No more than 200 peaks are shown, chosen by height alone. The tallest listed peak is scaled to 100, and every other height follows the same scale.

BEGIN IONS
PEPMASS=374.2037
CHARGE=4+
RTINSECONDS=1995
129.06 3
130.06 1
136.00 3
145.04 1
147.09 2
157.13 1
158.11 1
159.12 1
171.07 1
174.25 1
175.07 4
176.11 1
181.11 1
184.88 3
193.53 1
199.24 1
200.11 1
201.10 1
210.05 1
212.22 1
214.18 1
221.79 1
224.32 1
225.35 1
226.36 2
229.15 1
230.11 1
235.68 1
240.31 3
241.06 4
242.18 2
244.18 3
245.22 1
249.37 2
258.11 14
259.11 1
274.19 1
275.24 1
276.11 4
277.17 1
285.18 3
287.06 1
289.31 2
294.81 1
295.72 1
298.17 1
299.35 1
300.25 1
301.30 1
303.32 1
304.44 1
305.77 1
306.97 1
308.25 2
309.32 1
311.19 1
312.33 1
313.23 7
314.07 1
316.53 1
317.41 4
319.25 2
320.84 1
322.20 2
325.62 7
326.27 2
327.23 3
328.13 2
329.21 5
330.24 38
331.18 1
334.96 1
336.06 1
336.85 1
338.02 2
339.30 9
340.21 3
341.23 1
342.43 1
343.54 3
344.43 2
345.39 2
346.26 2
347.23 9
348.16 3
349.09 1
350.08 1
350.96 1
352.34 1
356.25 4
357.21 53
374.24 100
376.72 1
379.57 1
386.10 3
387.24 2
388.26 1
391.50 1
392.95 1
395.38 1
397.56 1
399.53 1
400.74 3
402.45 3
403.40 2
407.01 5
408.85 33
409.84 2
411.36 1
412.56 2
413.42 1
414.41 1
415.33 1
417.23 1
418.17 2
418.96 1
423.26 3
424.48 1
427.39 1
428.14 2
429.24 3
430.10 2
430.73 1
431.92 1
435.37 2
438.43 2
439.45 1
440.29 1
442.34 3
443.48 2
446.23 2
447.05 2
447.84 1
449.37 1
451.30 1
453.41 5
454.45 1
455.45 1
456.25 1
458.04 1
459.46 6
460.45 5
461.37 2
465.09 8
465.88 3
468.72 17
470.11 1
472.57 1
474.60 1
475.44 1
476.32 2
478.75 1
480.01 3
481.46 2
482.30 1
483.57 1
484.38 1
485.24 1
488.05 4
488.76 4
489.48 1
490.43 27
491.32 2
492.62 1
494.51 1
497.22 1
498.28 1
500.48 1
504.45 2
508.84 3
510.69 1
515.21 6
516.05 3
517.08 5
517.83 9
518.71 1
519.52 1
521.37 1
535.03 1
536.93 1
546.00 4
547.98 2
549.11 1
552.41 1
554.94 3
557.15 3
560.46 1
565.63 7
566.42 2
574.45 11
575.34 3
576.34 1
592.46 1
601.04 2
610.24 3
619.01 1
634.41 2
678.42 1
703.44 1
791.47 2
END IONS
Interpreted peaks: 147.09 -> y(1); 276.11 -> y(2); 347.23 -> y(3); 408.85 -> y(7)²⁺; 490.43 -> y(8)²⁺; 465.09 -> y(11)³⁺; 515.21 -> b(4); 678.42 -> b(5); 791.47 -> b(6); 517.83 -> b(8)²⁺; 574.45 -> b(9)²⁺; 329.21 -> y(3)-H2O; 330.24 -> y(3)-NH3; 516.05 -> b(4)+i
Candidate sequences: {"TRQEYLKDLAEK": 0.99}
Molecular formula: C65H108N18O22 | Calculated monoisotopic mass: 1492.7886 Da | Matched intensity: 24% | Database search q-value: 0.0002 | Measured neutral mass: 1492.786 Da | Order taken from the database: R2-E4, K7-D8

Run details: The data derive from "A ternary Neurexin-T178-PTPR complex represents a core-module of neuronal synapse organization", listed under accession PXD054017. The study's record names Mus musculus and Rattus norvegicus. Sample details: material: brain membrane fraction; treatment: affinity purification with anti-RTN4R; method: Orbitrap Elite, CID top10. Protease for the digest: trypsin. Fragments were measured at unit resolution, so match them within 0.5 m/z.